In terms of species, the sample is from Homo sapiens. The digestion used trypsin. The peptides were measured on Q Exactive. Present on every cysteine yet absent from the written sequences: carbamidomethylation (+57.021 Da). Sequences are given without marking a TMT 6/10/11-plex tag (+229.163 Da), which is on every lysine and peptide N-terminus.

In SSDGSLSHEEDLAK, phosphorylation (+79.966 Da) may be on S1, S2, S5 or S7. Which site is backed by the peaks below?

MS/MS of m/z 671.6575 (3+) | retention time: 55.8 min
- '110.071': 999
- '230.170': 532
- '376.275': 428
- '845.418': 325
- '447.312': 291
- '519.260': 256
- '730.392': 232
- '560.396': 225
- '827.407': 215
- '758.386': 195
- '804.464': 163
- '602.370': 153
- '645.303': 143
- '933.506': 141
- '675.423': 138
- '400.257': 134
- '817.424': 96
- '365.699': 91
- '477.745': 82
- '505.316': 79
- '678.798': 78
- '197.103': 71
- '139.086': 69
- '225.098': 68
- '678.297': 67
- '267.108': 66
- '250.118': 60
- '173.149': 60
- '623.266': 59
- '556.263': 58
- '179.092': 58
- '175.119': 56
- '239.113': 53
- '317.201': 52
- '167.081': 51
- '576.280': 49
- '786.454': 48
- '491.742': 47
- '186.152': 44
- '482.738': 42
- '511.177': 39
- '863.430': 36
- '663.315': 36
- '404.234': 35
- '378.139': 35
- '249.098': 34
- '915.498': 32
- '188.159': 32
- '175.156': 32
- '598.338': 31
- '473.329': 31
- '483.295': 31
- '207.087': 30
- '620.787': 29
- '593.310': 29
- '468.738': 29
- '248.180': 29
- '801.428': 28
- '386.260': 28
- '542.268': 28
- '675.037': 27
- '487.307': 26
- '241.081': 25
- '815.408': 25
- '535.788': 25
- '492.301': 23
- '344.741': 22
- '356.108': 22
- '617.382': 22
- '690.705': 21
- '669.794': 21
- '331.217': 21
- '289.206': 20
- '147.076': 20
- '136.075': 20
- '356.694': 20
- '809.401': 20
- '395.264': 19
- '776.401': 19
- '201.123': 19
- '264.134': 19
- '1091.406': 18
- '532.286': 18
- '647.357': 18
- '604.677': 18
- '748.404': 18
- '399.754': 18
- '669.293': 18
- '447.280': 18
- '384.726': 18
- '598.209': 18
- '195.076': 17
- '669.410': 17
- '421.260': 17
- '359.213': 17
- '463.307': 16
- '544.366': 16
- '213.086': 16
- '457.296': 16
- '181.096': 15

What is seen for b5 at 663.315 and b6 at 776.401 fits S7 and does not fit S5. Placement on S7 fits b3 at 519.260, b4 at 576.280 and b5 at 663.315; placement on S2 does not. Fits S7, not S1: b1 at 317.201, b3 at 519.260 and b4 at 576.280. site: S7 | peptide: SSDGSLS[Phospho]HEEDLAK.

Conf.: very likely, 90%
Competing matches: SSDGS[Phospho]LSHEEDLAK, long shot, 10%
Annotation under the best match:
- 376.28: y1
- 447.31: y2
- 560.40: y3
- 675.42: y4
- 804.46: y5
- 933.51: y6
- 535.79: y7^2+
- 317.20: b1
- 404.23: b2
- 519.26: b3
- 576.28: b4
- 663.32: b5
- 776.40: b6
- 786.45: y5-H2O
- 915.50: y6-H2O
- 645.30: b5-H2O
- 758.39: b6-H2O
- 845.42: b7-H3PO4
- 491.74: b8-H3PO4^2+
- 556.26: b9-H3PO4^2+
- 620.79: b10-H3PO4^2+
- 678.30: b11-H3PO4^2+
- 289.21: a1
- 748.40: a6
- 201.12: int(SL)
- 239.11: int(HE-CO)
- 249.10: int(HE-H2O)
- 267.11: int(HE)
- 511.18: int(HEED)
- 110.07: immonium H
- 230.17: intact tag
- 678.80: b11-H3PO4^2+ 13C